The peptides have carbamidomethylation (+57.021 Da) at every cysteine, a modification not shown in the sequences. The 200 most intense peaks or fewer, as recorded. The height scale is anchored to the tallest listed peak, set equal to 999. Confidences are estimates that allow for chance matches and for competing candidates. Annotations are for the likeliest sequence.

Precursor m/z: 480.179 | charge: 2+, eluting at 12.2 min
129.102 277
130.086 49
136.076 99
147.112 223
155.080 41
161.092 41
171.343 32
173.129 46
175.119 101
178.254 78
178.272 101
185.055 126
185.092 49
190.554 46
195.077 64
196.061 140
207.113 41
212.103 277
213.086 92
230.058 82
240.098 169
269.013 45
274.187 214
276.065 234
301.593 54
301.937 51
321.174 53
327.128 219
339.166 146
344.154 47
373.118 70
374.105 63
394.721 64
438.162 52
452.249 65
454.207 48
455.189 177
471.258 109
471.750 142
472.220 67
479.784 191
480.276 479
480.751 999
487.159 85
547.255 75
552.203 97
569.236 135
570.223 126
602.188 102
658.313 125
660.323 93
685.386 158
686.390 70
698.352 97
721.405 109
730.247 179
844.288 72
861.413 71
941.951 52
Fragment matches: 212.103 = y2-H2O; 276.065 = b2; 327.128 = int(DPN); 730.247 = b6; 455.189 = y4-H2O; 569.236 = y5-H2O; 602.188 = b5; 213.086 = y2-NH3; 487.159 = b4; 844.288 = b7; 373.118 = b3
Likeliest peptide: CDPNDQNP
Posterior probability: 0.98
Mods: only the fixed ones; Chemical formula: C36H54N12O17S; Calculated mass: 958.3451 Da; Matched intensity: 22%; Source protein: Sorbitol dehydrogenase (Sord, Q64442); Position in protein: 350-357; Order not fixed by the main ion series: C1-D2

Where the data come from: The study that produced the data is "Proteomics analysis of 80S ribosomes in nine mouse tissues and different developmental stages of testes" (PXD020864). Sample species: Mus musculus. The study profiles the protein composition of 80S monosomes purified from nine adult mouse tissues to look for tissue-specific ribosome heterogeneity. It also profiles testes at 1, 2, 3 and 4 weeks after birth to follow ribosome composition during testis development. 80S monosomes isolated; proteins extracted in urea buffer, trypsin digested, desalted on tC18 Sep-Pak; nanoLC (Easy-nLC 1200, PepMap C18 trap and 25 cm analytical column) coupled to Orbitrap Fusion Lumos. Conditions of this sample: material: liver; time: adult; extract: 80S ribosome (monosome) proteins. Enzyme: trypsin. MS instrument: Orbitrap Fusion Lumos | fragmentation: HCD.